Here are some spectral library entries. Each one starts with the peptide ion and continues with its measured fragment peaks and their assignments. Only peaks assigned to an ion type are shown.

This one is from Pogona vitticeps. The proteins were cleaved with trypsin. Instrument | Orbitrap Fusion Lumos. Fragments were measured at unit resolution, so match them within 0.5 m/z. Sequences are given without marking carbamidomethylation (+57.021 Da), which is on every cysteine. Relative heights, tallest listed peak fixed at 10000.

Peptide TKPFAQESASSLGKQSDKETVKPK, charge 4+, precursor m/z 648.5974
788.6 10000 (y22 3+)
1059.8 1837 (y20 2+)
591.7 1606 (y17-NH3 3+ or y17-H2O 3+)
782.4 1262 (y22-H2O 3+ or y22-NH3 3+)
895.8 858 (y17 2+)
816.7 808 (y15 2+)
230.2 650 (b2)
773.3 531 (y14 2+)
1024.3 479 (y19 2+)
852.2 422 (y16 2+)
1133.3 391 (y21 2+)
244.2 332 (y2)
729.6 306 (y13 2+)
597.5 245 (y17 3+)
1050.7 218 (y20-H2O 2+)
Estimated confidence: confident, 99%

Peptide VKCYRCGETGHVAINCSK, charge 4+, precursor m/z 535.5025
638.2 10000 (y16 3+)
692.4 3564 (y6)
674.8 3555 (b11 2+)
680.8 2213 (y17 3+)
507.1 2141 (b13 3+)
450.4 1956 (b11 3+)
508.4 1721 (y4)
621.3 1465 (y5)
791.4 1394 (y7)
606.4 1348 (b10 2+)
483.5 1213 (b12 3+)
464.8 839 (y8 2+)
388.2 471 (b3)
Estimated confidence: confident, 99%

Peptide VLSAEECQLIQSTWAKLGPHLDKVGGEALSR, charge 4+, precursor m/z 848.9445
1062.0 10000 (y20 2+)
1182.5 4746 (y22 2+)
1126.6 3796 (b10-NH3 or y11-H2O)
1239.1 2512 (b22 2+ or y23 2+)
923.0 2261 (b16 2+)
1008.5 1873 (y27 3+ or b18 2+)
965.6 1781 (y26 3+)
1018.5 1652 (y19 2+)
1435.8 1281 (y14)
916.8 1031 (y9 or y25-NH3 3+)
1303.1 955 (y24 2+ or b23 2+)
874.6 660 (y17 2+)
1548.9 648 (y15)
1144.8 572 (y11)
1677.0 252 (y16)
1281.8 235 (y12)
Estimated confidence: confident, 99%

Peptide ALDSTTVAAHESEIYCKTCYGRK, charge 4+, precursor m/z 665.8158
987.2 10000 (y16 2+)
916.2 4774 (y14 2+)
951.7 4513 (y15 2+)
157.2 4492 (a2)
725.5 3693 (y18 3+)
1036.7 3632 (y17 2+)
1087.3 3188 (y18 2+)
784.5 2769 (y6)
759.0 2657 (y19 3+)
185.2 2085 (b2)
847.7 1943 (y13 2+)
658.5 1914 (y16 3+)
691.6 1676 (y17 3+)
387.3 1302 (b4)
912.5 1141 (y7)
1072.5 1126 (y8)
1564.7 926 (y12)
1235.6 924 (y9)
683.4 886 (y5)
1137.8 850 (y19 2+)
300.3 753 (b3)
675.0 710 (y10 2+)
536.9 579 (y8 2+)
369.3 515 (b4-H2O)
1693.8 283 (y13)
Estimated confidence: confident, 99%

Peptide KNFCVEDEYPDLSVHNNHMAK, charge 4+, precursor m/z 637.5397
682.3 10000 (y12 2+)
1022.4 3306 (b8)
455.3 2500 (y12 3+)
851.6 2025 (y7)
763.6 1764 (y13 2+)
649.4 1379 (b5)
893.4 1331 (b7)
576.1 1274 (y10 2+)
673.6 1053 (y12-NH3 2+)
885.7 1017 (y15 2+)
778.4 895 (b6)
1037.5 765 (y9)
550.4 731 (b4)
950.5 661 (y8)
1185.5 649 (b9)
1004.4 630 (b8-H2O)
1362.6 417 (y12)
1150.6 308 (y10)
390.3 295 (b3)
852.5 288 (y7 13C)
Estimated confidence: confident, 99%

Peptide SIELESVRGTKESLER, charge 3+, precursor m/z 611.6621
817.1 10000 (y14 2+)
752.7 3040 (y13 2+)
696.0 1886 (y12 2+)
173.2 1844 (a2)
808.1 1148 (y14-H2O 2+)
631.6 953 (y11 2+)
201.1 698 (b2)
545.2 544 (y14 3+)
330.2 372 (b3)
582.9 276 (y15 3+)
606.0 269 (precursor-H2O 3+)
587.7 210 (y10 2+)
Estimated confidence: confident, 99%